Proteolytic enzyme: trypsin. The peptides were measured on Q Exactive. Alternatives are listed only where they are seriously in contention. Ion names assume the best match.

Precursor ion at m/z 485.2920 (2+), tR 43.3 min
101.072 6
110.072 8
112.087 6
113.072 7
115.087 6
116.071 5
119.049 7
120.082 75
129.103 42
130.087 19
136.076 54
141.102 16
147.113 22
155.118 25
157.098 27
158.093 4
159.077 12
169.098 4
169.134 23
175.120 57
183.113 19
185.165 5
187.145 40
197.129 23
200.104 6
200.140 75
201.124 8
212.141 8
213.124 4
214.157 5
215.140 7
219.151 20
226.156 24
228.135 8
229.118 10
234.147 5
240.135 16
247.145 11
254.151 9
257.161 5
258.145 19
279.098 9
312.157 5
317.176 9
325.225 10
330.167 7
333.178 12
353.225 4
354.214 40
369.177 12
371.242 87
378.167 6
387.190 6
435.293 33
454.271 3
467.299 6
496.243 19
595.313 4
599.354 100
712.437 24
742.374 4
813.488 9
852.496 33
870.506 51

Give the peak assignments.
112.087 immonium R-NH3, 129.103 a2, 157.098 b2, 158.093 y1-NH3, 159.077 int. GT, 169.134 int. PV-CO, 175.120 y1, 187.145 int. TL-CO, 197.129 int. PV, 201.124 int. LD-CO, 215.140 int. TL, 229.118 int. LD, 240.135 b3-H2O, 257.161 y2-NH3, 258.145 b3, 312.157 int. TLD-H2O, 330.167 int. TLD, 354.214 y3-NH3, 371.242 y3, 387.190 int. GTLD, 467.299 y4-NH3, 599.354 y5, 712.437 y6, 813.488 y7, 852.496 y8-H2O, 870.506 y8

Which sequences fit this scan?
VGTLDIPVR
Assignment confidence: confident, 99%

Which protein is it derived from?
Methicillin resistance protein (HMPREF9195_01963, A0AA87NTR4, Treponema medium), residues 343 to 351.

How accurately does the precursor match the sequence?
The m/z calculates to 485.2900, so the error is +4.1 ppm.

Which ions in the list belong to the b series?
b2 and b3.